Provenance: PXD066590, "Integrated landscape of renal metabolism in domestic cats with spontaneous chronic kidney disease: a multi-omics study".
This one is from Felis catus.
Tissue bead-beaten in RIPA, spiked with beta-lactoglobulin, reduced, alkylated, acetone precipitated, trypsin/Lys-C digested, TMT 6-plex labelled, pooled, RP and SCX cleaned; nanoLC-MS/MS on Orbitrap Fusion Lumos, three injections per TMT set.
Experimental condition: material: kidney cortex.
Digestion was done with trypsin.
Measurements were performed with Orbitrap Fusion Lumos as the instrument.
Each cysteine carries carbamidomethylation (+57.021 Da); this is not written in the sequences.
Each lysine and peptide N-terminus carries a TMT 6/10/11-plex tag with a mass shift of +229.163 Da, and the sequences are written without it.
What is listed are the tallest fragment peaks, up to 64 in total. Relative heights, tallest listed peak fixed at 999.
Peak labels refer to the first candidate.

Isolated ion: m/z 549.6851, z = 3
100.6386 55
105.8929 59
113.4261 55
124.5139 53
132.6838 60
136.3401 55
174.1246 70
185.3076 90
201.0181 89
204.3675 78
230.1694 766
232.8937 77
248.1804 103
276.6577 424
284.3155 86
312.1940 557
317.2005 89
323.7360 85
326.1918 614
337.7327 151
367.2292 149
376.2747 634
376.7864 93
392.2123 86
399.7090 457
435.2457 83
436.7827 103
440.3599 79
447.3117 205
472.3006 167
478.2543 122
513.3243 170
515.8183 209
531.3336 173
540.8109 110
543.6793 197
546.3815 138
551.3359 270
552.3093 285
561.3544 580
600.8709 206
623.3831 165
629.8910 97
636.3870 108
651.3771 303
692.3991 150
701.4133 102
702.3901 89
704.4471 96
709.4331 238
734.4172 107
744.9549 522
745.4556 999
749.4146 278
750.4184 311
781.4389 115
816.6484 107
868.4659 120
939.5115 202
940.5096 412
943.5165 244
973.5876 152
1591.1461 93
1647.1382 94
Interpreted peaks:
ion	m/z
y1	376.27
y2	447.31
y3	546.38
y5	704.45
y8	973.59
b1	317.20
b2²⁺	337.73
b4²⁺	436.78
b5²⁺	472.30
b6²⁺	515.82
b7²⁺	551.34
b8²⁺	600.87
b9²⁺	636.39
prec-H2O³⁺	543.68
tag ion	230.17
Match: SKPTASAVAK - 99%
Modified residues: only the fixed ones; Molecular formula: C65[13C]12H134N15[15N]3O20; Theoretical neutral mass: 1646.0335 Da; Mass error: -0.0 ppm; Explained intensity: 26%; Cleavages seen: 8 of 9; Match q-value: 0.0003; Precursor neutral mass: 1646.033 Da